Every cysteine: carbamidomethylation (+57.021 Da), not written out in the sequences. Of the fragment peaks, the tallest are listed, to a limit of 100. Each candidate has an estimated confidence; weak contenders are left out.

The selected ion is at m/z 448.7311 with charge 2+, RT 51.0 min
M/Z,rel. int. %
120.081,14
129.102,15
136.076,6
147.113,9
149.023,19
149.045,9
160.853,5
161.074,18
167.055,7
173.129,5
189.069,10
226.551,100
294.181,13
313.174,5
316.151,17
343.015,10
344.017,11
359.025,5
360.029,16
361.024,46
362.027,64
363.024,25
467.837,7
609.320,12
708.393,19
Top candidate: GMVTDVFK
Estimated probability: 0.99
Mods: none
Molecular formula: C40H65N9O12S
Error: +0.3 ppm
Explained intensity: 27%
Order not fixed by the main ion series: G1-M2, T4-V6
Annotated peaks:
mz,ion
120.081,imm(F)
129.102,y1-H2O
147.113,y1
161.074,a2
189.069,b2
294.181,y2
316.151,int(VTD)
609.320,y5
708.393,y6

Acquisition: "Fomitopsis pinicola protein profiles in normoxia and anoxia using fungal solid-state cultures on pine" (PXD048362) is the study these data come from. Material from Fomitopsis pinicola was analysed. Proteins were digested with trypsin. Data acquired on Orbitrap Exploris 480.